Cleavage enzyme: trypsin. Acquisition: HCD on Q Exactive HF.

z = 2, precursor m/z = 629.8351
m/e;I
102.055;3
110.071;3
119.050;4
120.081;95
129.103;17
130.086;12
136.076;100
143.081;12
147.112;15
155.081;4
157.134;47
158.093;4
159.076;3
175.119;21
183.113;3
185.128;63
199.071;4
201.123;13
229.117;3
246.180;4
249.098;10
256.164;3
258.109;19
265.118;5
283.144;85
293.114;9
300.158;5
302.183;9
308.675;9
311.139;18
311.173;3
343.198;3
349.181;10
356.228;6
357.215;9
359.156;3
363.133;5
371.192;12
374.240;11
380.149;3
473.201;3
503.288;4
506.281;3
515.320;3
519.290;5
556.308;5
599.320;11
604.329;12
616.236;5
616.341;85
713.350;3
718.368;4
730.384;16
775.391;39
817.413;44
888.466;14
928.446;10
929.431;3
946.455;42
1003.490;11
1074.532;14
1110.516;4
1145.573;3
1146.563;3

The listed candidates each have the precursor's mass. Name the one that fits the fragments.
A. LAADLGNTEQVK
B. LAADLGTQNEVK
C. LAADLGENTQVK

It's A: LAADLGNTEQVK.

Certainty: 0.99
Annotation:
102.055  immonium E
129.103  y1-H2O
130.086  y1-NH3
147.112  y1
157.134  a2
185.128  b2
246.180  y2
256.164  b3
258.109  int. AAD
343.198  a4
356.228  y3-H2O
357.215  y3-NH3
359.156  int. TEQ
371.192  b4
374.240  y3
473.201  int. NTEQ
503.288  y4
604.329  y5
718.368  y6
775.391  y7
888.466  y8
1003.490  y9
1074.532  y10
1145.573  y11